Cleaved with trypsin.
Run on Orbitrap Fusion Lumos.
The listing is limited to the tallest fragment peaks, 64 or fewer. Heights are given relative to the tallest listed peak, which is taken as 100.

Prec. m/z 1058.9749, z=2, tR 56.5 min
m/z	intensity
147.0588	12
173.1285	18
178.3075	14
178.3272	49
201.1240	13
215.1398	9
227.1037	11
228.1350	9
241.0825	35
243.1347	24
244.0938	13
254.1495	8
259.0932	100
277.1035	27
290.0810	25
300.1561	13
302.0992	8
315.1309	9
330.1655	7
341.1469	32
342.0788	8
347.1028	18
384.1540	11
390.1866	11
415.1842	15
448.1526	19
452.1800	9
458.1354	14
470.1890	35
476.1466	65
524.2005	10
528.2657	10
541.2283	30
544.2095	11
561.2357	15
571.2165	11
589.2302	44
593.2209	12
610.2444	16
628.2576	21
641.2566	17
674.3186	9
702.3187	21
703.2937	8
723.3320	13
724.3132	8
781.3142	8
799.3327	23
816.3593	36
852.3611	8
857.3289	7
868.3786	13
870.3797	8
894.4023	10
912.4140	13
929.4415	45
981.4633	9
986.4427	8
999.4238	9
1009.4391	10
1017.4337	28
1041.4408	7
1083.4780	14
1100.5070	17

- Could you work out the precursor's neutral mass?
  The m/z less the proton mass (1.00728), all multiplied by 2, is 2115.935 Da.

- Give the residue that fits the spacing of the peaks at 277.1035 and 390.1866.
  That is a gap of 113.0831, so it matches leucine or isoleucine (L/I) (residue mass 113.0841).

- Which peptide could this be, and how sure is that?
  {"C[Propionamide]DGEIINIGNPENEASIEE": "99%"}

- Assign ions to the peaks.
  y2+ at 277.10 | y3+ at 390.19 | y9+ at 1017.43 | b2+ at 290.08 | b3+ at 347.10 | b4+ at 476.15 | b5+ at 589.23 | b6+ at 702.32 | b7+ at 816.36 | b8+ at 929.44 | b10+ at 1100.51 | y2-H2O+ at 259.09 | y9-H2O+ at 999.42 | b4-H2O+ at 458.14 | b5-H2O+ at 571.22 | b7-NH3+ at 799.33 | b8-NH3+ at 912.41 | b10-NH3+ at 1083.48 | a1+ at 147.06 | a4+ at 448.15 | a5+ at 561.24 | a6+ at 674.32 | internal SI-CO at 173.13 | internal SI at 201.12 | internal EI-CO at 215.14 | internal PE at 227.10 | internal IN at 228.14 | internal EI at 243.13 | internal EN at 244.09 | internal GEI at 300.16 | internal DGE at 302.10 | internal NEA at 315.13 | internal SIE at 330.17 | internal NPE at 341.15 | internal DGEI at 415.18 | internal PENE at 470.19 | internal PENEA at 541.23 | internal PENEAS at 628.26

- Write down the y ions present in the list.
  y2, y3 and y9.

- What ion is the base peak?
  The ion y2-H2O+ accounts for m/z 259.0932: the last 2 residues (EE), charge 1+ after loss of water.